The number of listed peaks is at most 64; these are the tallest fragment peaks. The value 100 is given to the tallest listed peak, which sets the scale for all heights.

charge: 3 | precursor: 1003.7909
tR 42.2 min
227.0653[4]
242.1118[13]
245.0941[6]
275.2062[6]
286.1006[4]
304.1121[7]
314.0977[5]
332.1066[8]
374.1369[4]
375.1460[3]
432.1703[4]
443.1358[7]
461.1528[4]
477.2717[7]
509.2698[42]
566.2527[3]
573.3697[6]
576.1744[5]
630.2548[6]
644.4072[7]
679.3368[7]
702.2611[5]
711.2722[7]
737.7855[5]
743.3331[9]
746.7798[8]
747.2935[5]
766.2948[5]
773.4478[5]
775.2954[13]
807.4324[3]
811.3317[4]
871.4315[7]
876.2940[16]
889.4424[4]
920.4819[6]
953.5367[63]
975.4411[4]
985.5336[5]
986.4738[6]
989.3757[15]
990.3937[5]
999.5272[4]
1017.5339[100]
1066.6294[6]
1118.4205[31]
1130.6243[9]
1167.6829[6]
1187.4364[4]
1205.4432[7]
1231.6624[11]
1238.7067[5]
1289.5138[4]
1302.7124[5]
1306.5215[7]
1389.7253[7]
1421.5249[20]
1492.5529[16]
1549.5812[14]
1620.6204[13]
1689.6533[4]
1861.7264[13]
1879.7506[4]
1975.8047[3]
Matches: {"(ac)-SDSEDYHIESTDAGASATIPM(ox)EAGQIKK": "99%"}
Chemical formula: C125H197N33O51S
Theoretical neutral mass: 3008.3557 Da
Mass error: -1.6 ppm
Explained intensity: 84%
Bond coverage: 20 of 27
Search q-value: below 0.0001
Protein: Uncharacterized protein (PTTT1_LOCUS5738, A0A8J9SEU8)
Species: Phaeodactylum tricornutum
Order not shown by the fragments: S1-S3, Y6-H7, T11-D12, G24-I26
Identified fragments: 227.0653 (b2-H2O) | 245.0941 (int PM(ox)) | 275.2062 (y2) | 304.1121 (a3) | 314.0977 (b3-H2O) | 332.1066 (b3) | 374.1369 (int PM(ox)E) | 375.1460 (int STDA) | 443.1358 (b4-H2O) | 461.1528 (b4) | 477.2717 (y9-CH4SO^2) | 509.2698 (y9^2) | 573.3697 (y5) | 576.1744 (b5) | 630.2548 (int PM(ox)EAGQ) | 644.4072 (y6) | 702.2611 (b12-H2O^2) | 711.2722 (b12^2) | 737.7855 (b13-H2O^2) | 746.7798 (b13^2) | 766.2948 (b14-H2O^2) | 773.4478 (y7) | 775.2954 (b14^2) | 876.2940 (b7) | 920.4819 (y8) | 953.5367 (y9-CH4SO) | 989.3757 (b8) | 999.5272 (y9-H2O) | 1017.5339 (y9) | 1118.4205 (b9) | 1130.6243 (y10) | 1187.4364 (b10-H2O) | 1205.4432 (b10) | 1231.6624 (y11) | 1238.7067 (y12-CH4SO) | 1302.7124 (y12) | 1389.7253 (y13) | 1421.5249 (b12) | 1492.5529 (b13) | 1549.5812 (b14) | 1620.6204 (b15) | 1689.6533 (b16-H2O) | 1861.7264 (b18-H2O) | 1879.7506 (b18)

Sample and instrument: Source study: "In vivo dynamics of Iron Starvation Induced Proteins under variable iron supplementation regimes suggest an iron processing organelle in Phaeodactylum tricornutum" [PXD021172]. The sample was prepared from Phaeodactylum tricornutum. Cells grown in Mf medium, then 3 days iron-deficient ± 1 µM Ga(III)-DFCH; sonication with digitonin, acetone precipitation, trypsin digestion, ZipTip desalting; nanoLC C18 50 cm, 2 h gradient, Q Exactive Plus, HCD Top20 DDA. The peptides result from digestion with trypsin. Spectra were acquired on Q Exactive Plus.